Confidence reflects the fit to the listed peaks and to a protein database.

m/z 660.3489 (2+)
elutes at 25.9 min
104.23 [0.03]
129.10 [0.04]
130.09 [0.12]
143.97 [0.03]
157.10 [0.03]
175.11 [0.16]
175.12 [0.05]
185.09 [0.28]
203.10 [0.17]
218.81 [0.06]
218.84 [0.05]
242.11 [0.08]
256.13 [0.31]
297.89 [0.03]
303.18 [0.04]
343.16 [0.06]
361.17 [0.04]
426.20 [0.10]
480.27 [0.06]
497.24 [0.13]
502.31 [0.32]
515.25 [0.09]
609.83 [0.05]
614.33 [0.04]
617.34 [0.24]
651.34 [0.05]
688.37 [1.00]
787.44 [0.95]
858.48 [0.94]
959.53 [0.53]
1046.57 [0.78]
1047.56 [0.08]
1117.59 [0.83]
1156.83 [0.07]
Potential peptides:
1) TTASTAVADAQKR (confidence 99%)
Elemental formula: C53H94N18O21; Calculated mass: 1318.6841 Da; Precursor error: -0.6 ppm; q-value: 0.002; Measured neutral mass: 1318.683 Da
Peaks accounted for: 175.11 a2; 175.12 y1; 185.09 b2-H2O; 203.10 b2; 256.13 b3-H2O; 343.16 b4-H2O; 361.17 b4; 480.27 y9²⁺; 502.31 y4; 515.25 b6-H2O; 609.83 y12²⁺; 617.34 y5; 651.34 prec-H2O²⁺; 688.37 y6; 787.44 y7; 858.48 y8; 959.53 y9; 1046.57 y10; 1117.59 y11

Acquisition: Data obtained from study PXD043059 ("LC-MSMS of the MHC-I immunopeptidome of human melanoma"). Material from Homo sapiens was analysed. A protease was not used on the sample before the peptides were measured. The data come from orbitrap.